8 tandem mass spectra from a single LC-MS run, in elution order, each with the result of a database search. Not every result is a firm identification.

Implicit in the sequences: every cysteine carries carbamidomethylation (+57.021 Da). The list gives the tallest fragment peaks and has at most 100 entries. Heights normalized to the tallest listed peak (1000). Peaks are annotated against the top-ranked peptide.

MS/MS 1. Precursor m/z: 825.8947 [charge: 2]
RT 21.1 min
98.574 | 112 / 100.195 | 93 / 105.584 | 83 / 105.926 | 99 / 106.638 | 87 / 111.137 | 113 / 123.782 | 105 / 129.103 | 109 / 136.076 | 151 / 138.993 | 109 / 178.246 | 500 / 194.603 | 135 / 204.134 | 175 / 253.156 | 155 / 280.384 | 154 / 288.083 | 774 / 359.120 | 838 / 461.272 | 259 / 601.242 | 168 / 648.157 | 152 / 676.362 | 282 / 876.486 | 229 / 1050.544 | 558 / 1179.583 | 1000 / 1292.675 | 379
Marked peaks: 204.134 = y2; 461.272 = y4; 676.362 = y6; 876.486 = y8; 1050.544 = y10; 1179.583 = y11; 1292.675 = y12; 288.083 = b3; 359.120 = b4; 601.242 = b6; 129.103 = y1-18
Putative peptide: N[+0.9840]GDAIESSTVSQKEGK
Estimated confidence: probable

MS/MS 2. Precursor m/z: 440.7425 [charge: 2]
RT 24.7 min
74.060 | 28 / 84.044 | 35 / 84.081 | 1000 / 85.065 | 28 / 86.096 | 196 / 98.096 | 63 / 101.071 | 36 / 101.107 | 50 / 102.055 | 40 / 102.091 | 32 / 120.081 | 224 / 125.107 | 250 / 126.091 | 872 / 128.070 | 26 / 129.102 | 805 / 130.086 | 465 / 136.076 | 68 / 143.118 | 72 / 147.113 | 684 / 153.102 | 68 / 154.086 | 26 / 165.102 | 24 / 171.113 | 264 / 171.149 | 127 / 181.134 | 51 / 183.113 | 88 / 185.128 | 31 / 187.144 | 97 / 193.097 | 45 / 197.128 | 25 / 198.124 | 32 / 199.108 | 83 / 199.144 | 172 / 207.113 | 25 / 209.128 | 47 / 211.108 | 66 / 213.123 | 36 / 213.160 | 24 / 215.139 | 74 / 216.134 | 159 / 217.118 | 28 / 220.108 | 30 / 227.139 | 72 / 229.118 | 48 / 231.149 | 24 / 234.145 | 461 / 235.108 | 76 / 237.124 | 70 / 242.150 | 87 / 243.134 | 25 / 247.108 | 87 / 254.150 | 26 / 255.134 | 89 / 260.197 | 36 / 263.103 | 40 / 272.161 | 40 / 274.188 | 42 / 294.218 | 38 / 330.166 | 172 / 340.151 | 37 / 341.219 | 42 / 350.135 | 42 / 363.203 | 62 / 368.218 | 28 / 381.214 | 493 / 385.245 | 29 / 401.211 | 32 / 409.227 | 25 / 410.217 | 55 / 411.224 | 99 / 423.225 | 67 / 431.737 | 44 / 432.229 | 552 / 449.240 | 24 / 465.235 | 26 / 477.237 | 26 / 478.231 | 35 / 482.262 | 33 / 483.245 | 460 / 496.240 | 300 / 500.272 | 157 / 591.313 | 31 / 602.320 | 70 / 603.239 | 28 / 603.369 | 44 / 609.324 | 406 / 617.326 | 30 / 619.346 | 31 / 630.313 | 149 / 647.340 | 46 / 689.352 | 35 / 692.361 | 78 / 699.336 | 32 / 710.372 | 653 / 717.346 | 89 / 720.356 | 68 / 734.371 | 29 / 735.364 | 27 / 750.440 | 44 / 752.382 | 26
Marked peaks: 147.113 = y1; 234.145 = y2; 381.214 = y3; 496.240 = y4; 609.324 = y5; 710.372 = y6; 171.113 = b1; 272.161 = b2; 385.245 = b3; 500.272 = b4; 647.340 = b5; 734.371 = b6; 129.102 = y1-18; 130.086 = y1-17; 216.134 = y2-18; 217.118 = y2-17; 363.203 = y3-18; 478.231 = y4-18; 591.313 = y5-18; 692.361 = y6-18; 254.150 = b2-18; 255.134 = b2-17; 368.218 = b3-17; 482.262 = b4-18; 483.245 = b4-17; 630.313 = b5-17; 717.346 = b6-17; 143.118 = a1; 619.346 = a5; 431.737 = precursor-18(2+); 432.229 = precursor-17(2+); 187.144 = int TI-28; 197.128 = int TI-18; 207.113 = int FS-28; 215.139 = int TI; 229.118 = int ID; 235.108 = int FS; 263.103 = int DF; 330.166 = int TID; 350.135 = int DFS; 477.237 = int TIDF; 74.060 = T immonium; 84.081 = K-17 immonium; 86.096 = L/I immonium; 101.107 = K immonium; 120.081 = F immonium
Putative peptide: [+42.0106]-KTIDFSK
Estimated confidence: probable

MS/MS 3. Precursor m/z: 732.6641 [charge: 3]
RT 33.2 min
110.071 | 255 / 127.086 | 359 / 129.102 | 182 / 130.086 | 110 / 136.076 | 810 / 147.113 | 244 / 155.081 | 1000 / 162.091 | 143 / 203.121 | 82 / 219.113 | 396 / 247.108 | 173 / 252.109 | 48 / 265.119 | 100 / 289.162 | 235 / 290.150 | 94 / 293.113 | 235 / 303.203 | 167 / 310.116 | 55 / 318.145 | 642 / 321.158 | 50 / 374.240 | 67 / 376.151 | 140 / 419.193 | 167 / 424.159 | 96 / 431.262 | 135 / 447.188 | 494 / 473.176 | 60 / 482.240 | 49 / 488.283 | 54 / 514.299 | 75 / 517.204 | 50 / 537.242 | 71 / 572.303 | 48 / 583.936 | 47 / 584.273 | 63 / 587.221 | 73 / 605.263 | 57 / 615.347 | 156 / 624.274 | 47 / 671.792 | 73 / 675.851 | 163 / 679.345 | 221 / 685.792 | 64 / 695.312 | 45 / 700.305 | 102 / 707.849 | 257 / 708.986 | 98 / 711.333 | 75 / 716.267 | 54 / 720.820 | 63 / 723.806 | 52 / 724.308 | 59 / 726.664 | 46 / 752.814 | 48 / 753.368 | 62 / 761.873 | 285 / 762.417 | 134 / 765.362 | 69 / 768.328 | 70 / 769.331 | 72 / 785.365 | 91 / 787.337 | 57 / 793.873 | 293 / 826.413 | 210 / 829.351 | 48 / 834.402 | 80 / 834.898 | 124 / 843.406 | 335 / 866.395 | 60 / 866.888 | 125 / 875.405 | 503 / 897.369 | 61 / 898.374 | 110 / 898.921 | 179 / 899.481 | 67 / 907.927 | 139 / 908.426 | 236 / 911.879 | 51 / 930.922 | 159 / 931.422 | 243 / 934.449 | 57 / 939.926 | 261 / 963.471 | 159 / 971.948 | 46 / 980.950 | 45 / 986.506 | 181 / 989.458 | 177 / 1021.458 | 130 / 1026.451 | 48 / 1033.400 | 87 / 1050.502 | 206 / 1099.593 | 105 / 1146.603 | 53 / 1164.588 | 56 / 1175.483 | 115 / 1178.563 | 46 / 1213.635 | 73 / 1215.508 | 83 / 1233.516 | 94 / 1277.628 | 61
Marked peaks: 147.113 = y1; 303.203 = y3; 374.240 = y4; 431.262 = y5; 679.345 = y7; 826.413 = y8; 963.471 = y9; 482.240 = y9(2+); 1050.502 = y10; 1277.628 = y12; 707.849 = y13(2+); 765.362 = y14(2+); 793.873 = y15(2+); 875.405 = y16(2+); 939.926 = y17(2+); 1021.458 = y18(2+); 155.081 = b2; 318.145 = b3; 447.188 = b4; 1033.400 = b9; 517.204 = b9(2+); 1233.516 = b11; 685.792 = b12(2+); 911.879 = b16(2+); 129.102 = y1-18; 130.086 = y1-17; 514.299 = y6-64; 615.347 = y7-64; 762.417 = y8-64; 986.506 = y10-64; 1099.593 = y11-64; 1213.635 = y12-64; 675.851 = y13-64(2+); 761.873 = y15-64(2+); 785.365 = y15-17(2+); 843.406 = y16-64(2+); 866.395 = y16-18(2+); 866.888 = y16-17(2+); 907.927 = y17-64(2+); 930.922 = y17-18(2+); 989.458 = y18-64(2+); 1215.508 = b11-18; 127.086 = a2; 290.150 = a3; 419.193 = a4; 711.333 = precursor-64(3+); 726.664 = precursor-18(3+); 252.109 = int HN; 265.119 = int YE-28; 293.113 = int YE; 310.116 = int GDH; 424.159 = int GDHN; 473.176 = int YGDH; 110.071 = H immonium; 136.076 = Y immonium; 908.426 = y17-64(2+) isotope; 931.422 = y17-18(2+) isotope
Putative peptide: [+26.0157]-AGYEYGDHNLSHFTM[+15.9949]GAGVK
Estimated confidence: probable

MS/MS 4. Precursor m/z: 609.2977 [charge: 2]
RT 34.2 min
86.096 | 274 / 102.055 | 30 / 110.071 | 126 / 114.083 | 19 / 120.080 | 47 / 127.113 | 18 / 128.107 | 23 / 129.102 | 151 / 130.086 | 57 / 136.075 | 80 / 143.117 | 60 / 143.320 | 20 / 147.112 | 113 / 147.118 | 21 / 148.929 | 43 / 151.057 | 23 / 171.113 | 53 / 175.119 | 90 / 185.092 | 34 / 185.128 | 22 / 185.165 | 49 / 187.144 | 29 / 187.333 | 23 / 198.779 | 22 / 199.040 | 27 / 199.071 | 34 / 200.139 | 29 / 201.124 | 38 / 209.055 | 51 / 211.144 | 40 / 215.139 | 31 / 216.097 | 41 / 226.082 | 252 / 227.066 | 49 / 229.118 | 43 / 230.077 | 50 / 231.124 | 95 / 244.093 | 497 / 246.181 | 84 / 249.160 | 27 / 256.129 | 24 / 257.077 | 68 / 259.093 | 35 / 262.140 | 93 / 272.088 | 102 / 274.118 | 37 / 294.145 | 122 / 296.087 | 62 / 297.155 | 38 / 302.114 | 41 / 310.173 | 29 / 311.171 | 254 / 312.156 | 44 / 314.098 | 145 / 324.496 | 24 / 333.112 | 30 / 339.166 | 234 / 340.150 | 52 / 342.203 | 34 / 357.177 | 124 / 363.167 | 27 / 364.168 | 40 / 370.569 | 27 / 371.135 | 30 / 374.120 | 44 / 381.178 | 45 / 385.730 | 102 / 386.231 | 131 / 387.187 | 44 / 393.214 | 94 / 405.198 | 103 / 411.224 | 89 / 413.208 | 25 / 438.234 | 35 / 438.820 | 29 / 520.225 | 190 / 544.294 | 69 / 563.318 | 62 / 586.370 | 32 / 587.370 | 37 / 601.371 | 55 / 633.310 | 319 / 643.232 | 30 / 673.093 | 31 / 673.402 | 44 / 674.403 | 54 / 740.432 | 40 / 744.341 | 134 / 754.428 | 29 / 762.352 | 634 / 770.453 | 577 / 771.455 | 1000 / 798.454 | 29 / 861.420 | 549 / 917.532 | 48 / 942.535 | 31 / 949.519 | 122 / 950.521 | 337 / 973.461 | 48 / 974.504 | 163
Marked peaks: 147.112 = y1; 262.140 = y2; 405.198 = y3; 520.225 = y4; 633.310 = y5; 762.352 = y6; 861.420 = y7; 974.504 = y8; 244.093 = b2; 357.177 = b3; 129.102 = y1-18; 130.086 = y1-17; 387.187 = y3-18; 744.341 = y6-18; 226.082 = b2-18; 227.066 = b2-17; 339.166 = b3-18; 340.150 = b3-17; 438.234 = b4-18; 102.055 = a1; 216.097 = a2; 201.124 = int VE-28; 229.118 = int VE; 259.093 = int DE[+14.0157]; 342.203 = int IVE; 374.120 = int DE[+14.0157]D; 86.096 = L/I immonium
Putative peptide: ENIVELDE[+14.0157]DK
Estimated confidence: probable

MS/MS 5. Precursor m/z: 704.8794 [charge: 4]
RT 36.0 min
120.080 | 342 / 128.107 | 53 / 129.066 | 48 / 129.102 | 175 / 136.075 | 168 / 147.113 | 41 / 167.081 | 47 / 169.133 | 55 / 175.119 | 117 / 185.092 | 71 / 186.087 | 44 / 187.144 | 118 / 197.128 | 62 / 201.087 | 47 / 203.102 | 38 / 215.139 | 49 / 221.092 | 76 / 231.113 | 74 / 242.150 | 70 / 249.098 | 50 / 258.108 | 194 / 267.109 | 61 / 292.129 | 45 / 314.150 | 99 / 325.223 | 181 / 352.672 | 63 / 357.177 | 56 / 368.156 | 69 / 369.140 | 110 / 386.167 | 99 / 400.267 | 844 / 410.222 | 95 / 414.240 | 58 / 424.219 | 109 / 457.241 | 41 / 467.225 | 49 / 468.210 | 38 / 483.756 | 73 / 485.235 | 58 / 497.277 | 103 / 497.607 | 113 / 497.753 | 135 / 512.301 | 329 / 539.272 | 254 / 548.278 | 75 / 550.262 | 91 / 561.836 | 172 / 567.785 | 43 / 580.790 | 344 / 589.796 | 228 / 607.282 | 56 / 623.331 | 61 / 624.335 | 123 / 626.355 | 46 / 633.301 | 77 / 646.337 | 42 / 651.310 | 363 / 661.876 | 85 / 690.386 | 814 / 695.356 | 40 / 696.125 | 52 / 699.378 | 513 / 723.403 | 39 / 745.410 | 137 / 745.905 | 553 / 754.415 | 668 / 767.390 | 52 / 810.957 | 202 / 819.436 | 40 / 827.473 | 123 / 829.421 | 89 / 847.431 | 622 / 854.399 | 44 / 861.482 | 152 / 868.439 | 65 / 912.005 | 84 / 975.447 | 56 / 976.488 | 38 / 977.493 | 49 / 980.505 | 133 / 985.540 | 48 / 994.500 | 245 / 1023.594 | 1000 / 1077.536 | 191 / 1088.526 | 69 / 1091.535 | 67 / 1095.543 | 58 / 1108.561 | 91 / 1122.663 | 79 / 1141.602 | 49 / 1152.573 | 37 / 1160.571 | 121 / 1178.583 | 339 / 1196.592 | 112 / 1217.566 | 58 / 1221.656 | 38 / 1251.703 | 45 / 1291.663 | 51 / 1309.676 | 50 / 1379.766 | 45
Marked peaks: none
Putative peptide: not identified

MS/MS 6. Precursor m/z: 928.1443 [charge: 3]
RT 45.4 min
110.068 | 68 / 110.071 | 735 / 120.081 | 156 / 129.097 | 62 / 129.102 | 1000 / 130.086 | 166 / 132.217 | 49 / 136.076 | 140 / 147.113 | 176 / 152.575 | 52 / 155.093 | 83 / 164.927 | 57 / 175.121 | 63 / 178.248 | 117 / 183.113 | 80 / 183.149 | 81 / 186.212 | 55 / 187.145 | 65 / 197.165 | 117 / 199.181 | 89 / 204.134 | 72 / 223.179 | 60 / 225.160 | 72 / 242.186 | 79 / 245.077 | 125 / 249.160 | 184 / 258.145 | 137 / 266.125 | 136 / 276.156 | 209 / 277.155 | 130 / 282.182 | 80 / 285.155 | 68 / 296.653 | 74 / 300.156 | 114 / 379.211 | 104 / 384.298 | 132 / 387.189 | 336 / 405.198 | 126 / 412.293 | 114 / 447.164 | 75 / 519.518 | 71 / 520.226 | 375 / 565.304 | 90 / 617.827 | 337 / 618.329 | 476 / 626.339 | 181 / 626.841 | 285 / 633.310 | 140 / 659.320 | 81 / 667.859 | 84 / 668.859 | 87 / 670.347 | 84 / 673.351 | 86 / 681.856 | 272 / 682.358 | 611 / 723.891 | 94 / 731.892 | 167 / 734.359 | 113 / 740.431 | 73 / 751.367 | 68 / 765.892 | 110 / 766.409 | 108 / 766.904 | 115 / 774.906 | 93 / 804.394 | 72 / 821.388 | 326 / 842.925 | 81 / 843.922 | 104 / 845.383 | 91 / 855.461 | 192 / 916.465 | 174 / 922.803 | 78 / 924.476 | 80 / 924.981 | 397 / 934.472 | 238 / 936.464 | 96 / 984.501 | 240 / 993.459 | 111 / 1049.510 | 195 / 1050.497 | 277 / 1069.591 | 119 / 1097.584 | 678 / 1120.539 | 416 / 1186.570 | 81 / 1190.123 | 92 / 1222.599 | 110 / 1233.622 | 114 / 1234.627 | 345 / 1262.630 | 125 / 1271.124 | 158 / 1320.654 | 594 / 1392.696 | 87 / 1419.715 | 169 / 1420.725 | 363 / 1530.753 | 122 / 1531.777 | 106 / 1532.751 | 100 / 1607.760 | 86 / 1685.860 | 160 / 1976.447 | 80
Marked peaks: 147.113 = y1; 276.156 = y2; 405.198 = y3; 520.226 = y4; 633.310 = y5; 734.359 = y6; 821.388 = y7; 934.472 = y8; 1049.510 = y9; 1120.539 = y10; 1233.622 = y11; 1320.654 = y12; 1419.715 = y13; 618.329 = b11(2+); 682.358 = b12(2+); 731.892 = b13(2+); 924.981 = b17(2+); 129.102 = y1-18; 130.086 = y1-17; 258.145 = y2-18; 387.189 = y3-18; 916.465 = y8-18; 1530.753 = y14-17; 1685.860 = y15-18; 673.351 = b12-18(2+); 766.409 = b14-18(2+); 285.155 = int GIN; 300.156 = int LAD; 766.904 = b14-18(2+) isotope
Putative peptide: RLGINAD[-18.0106]DEIRQVSLADLSTIDEEK
Estimated confidence: unlikely
Lower-ranked matches: RLGINADD[-18.0106]EIRQVSLADLSTIDEEK (unlikely); RLGINADDE[-18.0106]IRQVSLADLSTIDEEK (unlikely)

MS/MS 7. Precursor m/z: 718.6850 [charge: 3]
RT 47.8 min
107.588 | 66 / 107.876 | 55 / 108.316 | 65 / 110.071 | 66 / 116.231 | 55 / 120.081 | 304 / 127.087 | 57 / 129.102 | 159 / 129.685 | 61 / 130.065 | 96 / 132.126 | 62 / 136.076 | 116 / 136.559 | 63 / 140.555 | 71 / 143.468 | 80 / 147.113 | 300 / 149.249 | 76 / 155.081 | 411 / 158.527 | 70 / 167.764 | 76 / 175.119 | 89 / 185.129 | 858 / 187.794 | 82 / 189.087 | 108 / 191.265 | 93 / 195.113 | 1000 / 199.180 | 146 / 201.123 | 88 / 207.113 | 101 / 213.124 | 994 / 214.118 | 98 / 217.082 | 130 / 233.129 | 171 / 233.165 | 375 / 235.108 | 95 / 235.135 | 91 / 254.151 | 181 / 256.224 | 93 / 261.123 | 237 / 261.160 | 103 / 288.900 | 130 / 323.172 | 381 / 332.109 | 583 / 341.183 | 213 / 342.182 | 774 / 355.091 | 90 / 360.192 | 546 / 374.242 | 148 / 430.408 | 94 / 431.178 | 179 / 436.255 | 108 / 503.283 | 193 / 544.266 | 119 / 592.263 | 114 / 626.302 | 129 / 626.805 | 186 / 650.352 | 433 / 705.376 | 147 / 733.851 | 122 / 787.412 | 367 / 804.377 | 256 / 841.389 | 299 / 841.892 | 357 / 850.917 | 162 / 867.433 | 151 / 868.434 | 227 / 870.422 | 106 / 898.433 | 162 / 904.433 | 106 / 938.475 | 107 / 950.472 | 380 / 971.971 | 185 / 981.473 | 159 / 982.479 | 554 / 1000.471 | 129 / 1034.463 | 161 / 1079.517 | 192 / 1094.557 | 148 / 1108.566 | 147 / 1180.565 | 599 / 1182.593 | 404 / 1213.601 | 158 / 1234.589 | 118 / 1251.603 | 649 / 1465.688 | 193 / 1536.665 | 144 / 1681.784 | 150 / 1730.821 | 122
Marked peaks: 147.113 = y1; 374.242 = y3; 503.283 = y4; 650.352 = y5; 787.412 = y6; 950.472 = y7; 1079.517 = y8; 1180.565 = y9; 1251.603 = y10; 626.302 = y10(2+); 1465.688 = y12; 1681.784 = y14; 841.389 = y14(2+); 213.124 = b2; 360.192 = b3; 804.377 = b7; 129.102 = y1-18; 195.113 = b2-18; 342.182 = b3-18; 185.129 = a2; 189.087 = int SE-28; 201.123 = int IS; 207.113 = int SF-28; 217.082 = int SE; 233.165 = int FI-28; 235.108 = int SF; 261.160 = int FI; 332.109 = int SED; 431.178 = int SEDV; 110.071 = H immonium; 120.081 = F immonium; 136.076 = Y immonium; 626.805 = y10(2+) isotope; 841.892 = y14(2+) isotope
Putative peptide: [+26.0157]-VSFISEDVATEYHFENIK
Estimated confidence: probable

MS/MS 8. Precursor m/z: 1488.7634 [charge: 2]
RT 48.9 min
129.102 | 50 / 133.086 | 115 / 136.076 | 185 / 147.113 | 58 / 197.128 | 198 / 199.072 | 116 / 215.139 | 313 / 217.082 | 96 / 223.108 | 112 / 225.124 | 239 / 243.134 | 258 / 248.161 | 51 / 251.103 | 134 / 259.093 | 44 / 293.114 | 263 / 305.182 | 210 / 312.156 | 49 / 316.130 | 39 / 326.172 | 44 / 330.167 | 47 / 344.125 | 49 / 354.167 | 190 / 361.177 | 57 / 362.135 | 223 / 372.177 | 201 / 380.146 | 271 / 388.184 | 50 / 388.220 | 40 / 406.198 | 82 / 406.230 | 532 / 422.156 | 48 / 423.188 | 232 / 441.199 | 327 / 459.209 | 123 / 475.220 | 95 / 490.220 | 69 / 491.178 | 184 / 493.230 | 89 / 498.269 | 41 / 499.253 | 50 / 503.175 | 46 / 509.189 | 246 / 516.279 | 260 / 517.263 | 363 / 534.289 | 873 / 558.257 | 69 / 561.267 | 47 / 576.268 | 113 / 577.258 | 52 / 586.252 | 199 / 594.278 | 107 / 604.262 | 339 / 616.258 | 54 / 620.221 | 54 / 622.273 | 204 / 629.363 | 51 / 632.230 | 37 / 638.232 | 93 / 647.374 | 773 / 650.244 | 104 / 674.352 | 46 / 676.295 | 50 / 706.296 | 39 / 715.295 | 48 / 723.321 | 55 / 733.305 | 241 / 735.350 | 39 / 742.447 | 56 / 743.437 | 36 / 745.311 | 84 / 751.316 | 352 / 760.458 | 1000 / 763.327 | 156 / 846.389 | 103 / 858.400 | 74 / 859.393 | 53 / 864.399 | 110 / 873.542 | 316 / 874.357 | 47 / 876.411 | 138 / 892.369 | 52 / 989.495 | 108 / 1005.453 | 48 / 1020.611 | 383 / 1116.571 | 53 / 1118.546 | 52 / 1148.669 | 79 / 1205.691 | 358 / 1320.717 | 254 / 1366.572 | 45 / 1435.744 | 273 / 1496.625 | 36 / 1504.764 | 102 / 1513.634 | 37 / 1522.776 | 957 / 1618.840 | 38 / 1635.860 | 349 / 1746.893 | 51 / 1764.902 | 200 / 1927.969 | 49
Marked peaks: 243.134 = b2; 372.177 = b3; 459.209 = b4; 622.273 = b5; 751.316 = b6; 864.399 = b7; 1366.572 = b12; 1513.634 = b13; 225.124 = b2-18; 354.167 = b3-18; 441.199 = b4-18; 604.262 = b5-18; 733.305 = b6-18; 846.389 = b7-18; 215.139 = a2; 594.278 = a5; 723.321 = a6; 312.156 = int IES-18; 330.167 = int IES; 362.135 = int ESY-18; 380.146 = int ESY; 388.184 = int QTGT; 388.220 = int TGTK; 406.198 = int YEI; 493.230 = int IESY; 509.189 = int ESYE; 136.076 = Y immonium
Putative peptide: EIESYEISDDGQFILIQTGTKRIYR as its M+2 isotope
Estimated confidence: probable

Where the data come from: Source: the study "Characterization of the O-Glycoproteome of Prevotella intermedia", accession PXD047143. Source organism: Prevotella intermedia ATCC 25611 = DSM 20706. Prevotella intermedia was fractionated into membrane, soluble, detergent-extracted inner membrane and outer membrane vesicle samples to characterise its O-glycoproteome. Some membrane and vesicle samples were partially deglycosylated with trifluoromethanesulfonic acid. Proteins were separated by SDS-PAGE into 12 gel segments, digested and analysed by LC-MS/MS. Sample details: strain: ATCC 25611. Protease for the digest: trypsin. The peptides were measured on Orbitrap Fusion Lumos.